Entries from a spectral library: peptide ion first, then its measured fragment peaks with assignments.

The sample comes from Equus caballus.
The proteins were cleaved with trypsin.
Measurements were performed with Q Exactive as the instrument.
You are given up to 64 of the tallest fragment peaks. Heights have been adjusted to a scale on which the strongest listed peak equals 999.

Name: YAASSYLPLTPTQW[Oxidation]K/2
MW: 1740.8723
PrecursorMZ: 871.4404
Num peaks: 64
101.072 115 Q immonium
110.072 65
120.081 73
129.103 220 y1-H2O
136.076 999 Y immonium
143.082 71 AA internal
147.113 95 y1
159.077 95 AS internal
175.087 67
175.119 183
181.097 47
183.149 102 LP-CO internal
207.113 433 a2
211.144 132 LP internal
212.103 53 TQ-H2O internal
223.108 75 SY-CO internal
228.098 87
230.113 69 TQ internal
235.108 563 b2
249.160 64 YL-CO internal
251.102 89 SY internal
277.118 65
277.155 70 YL internal
281.124 54
299.137 63
306.145 135 b3
309.156 130 PTQ-H2O internal
312.191 120 PLT internal
320.124 125 SSY-H2O internal
327.166 152 PTQ internal
331.176 73 y2-H2O
338.134 60 SSY internal
346.177 54
348.192 49
349.187 161 y2
375.166 57 b4-H2O
391.161 83
396.155 54
398.170 44
401.287 53
417.177 46
424.187 58
433.208 52
444.190 52
459.234 76 y3-H2O
460.217 133 y3-NH3
462.198 66 b5-H2O
467.194 56
477.243 57 y3
480.209 46 b5
529.242 87 PTQW[Oxidation] internal
578.294 57 y4
657.335 65 y5-H2O
675.346 764 y5
679.360 500
743.880 257
758.383 50 y6-H2O
776.394 168 y6
840.423 47
968.516 48 y8-H2O
969.515 52 y8-H2O+i
986.530 527 y8
1089.596 73
1099.618 82 y9
Certainty: strong

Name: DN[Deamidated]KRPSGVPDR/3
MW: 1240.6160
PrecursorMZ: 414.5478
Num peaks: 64
110.072 246
112.087 91 R-NH3 immonium
115.087 127
116.071 69
129.103 168
130.098 31
136.076 57
146.060 38
157.109 33 y1-H2O
158.093 85 y1-NH3
169.134 68
175.119 999 y1
179.118 34
181.098 850
185.056 101
194.103 130 y3(2+)
195.088 44
197.129 51
198.125 35
203.067 39 a2
211.108 37
213.087 50
215.085 33
227.105 90
231.117 118
234.161 31
252.081 33
255.119 128
262.155 131
263.632 81 y5-NH3(2+)
269.107 31
277.629 122
280.166 42
288.157 44
290.147 81 y2
295.153 36
299.196 43
303.153 37
312.159 907 VPD internal
312.178 105
327.165 33
330.683 38
341.675 39
352.687 94
356.710 100
361.693 59
370.173 60 y3-NH3
387.199 348 y3
442.242 54 y8(2+)
443.219 576
445.217 39
449.198 61
453.204 143
466.278 38
506.290 106 y9(2+)
509.230 438
523.300 99
526.311 33
554.251 284
563.804 33 y10(2+)
623.309 336
653.318 35
727.377 56 y7
756.366 33 b7
Certainty: very strong